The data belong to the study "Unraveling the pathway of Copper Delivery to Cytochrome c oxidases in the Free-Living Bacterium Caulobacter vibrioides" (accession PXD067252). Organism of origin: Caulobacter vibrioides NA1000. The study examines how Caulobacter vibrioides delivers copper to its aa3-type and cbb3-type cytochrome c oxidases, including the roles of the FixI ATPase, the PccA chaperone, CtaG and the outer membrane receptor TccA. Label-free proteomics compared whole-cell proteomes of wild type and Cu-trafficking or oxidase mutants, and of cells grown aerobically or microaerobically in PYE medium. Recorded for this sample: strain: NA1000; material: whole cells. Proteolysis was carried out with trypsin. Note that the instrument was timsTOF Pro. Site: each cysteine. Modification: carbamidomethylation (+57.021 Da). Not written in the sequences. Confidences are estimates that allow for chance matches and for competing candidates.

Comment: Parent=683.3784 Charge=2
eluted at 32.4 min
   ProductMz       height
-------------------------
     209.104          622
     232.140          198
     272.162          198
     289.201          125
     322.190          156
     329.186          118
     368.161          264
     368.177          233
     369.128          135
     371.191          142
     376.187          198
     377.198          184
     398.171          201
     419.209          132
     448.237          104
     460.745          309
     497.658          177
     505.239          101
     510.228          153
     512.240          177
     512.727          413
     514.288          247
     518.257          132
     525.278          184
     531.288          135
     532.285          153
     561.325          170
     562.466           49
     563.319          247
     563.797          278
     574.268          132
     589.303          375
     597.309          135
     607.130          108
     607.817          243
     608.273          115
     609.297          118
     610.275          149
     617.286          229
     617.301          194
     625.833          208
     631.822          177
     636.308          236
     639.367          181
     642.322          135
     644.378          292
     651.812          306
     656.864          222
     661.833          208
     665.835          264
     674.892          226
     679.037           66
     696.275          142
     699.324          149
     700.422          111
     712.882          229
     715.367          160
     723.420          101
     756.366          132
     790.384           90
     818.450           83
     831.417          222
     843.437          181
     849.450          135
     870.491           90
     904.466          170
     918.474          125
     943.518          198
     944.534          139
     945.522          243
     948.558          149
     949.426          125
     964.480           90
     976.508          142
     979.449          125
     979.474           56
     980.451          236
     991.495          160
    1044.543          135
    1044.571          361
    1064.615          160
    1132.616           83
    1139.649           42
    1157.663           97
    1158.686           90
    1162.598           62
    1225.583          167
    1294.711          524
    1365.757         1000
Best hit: AHLTGELLIGGER
Estimated probability: 0.99
PTMs: none | Elemental formula: C59H100N18O19 | Calculated monoisotopic mass: 1364.7412 Da | Precursor mass error: +0.8 ppm | Intensity explained: 22% | Bond coverage: 8 of 12 | From protein: 2,5-dioxovalerate dehydrogenase (CCNA_02881, A0A0H3CBS0) | Residues: 2-14 | Precursor neutral mass: 1364.742 Da
Labelled peaks:
  531.288 y5
  644.378 y6
  943.518 y9
  1044.571 y10
  1157.663 y11
  1294.711 y12
  209.104 b2
  322.190 b3
  609.297 b6
  948.558 b9
  1139.649 y11-H2O
  1365.757 prec